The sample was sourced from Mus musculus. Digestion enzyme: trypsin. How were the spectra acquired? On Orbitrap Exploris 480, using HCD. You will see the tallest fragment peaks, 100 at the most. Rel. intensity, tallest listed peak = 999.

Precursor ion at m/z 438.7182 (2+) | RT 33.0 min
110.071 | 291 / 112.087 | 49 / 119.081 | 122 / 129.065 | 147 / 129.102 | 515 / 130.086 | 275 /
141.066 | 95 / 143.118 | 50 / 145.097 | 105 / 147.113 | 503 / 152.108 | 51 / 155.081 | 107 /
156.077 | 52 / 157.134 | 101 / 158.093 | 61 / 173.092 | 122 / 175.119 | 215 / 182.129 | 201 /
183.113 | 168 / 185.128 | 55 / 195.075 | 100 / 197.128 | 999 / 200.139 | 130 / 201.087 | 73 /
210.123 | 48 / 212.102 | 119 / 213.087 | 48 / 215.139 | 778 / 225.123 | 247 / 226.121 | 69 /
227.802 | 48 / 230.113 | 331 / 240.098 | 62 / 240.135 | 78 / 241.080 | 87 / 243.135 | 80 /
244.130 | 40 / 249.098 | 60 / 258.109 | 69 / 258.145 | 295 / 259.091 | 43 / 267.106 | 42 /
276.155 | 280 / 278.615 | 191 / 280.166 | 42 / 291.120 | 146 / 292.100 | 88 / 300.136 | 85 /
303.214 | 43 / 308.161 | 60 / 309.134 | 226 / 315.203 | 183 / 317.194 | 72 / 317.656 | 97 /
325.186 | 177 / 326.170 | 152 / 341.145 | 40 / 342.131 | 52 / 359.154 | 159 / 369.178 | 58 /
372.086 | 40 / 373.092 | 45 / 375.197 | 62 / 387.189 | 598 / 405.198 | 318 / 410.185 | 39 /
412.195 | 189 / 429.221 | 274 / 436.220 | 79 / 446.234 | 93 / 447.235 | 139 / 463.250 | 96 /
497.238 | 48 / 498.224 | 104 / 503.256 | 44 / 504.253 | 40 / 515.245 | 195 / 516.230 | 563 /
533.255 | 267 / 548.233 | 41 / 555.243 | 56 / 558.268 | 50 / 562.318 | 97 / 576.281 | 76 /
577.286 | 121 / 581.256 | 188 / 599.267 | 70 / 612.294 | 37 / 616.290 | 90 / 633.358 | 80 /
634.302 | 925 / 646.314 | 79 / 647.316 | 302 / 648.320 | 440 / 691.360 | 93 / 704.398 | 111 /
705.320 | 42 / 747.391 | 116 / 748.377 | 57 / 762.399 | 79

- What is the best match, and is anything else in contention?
  ELTQEEK, almost certain

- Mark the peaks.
  y5+ = 634.302; a2+ = 215.139; y3-H2O+ = 387.189; y4-NH3+ = 516.230; y1-H2O+ = 129.102; y1+ = 147.113; y3+ = 405.198; y2-H2O+ = 258.145; y2+ = 276.155; y1-NH3+ = 130.086; y4+ = 533.255; b2-H2O+ = 225.123; y4-H2O+ = 515.245; int. TQE = 359.154; b3-H2O+ = 326.170; y6+ = 747.391; y5++ = 317.656; y5-H2O+ = 616.290; b2+ = 243.135; int. TQE-H2O = 341.145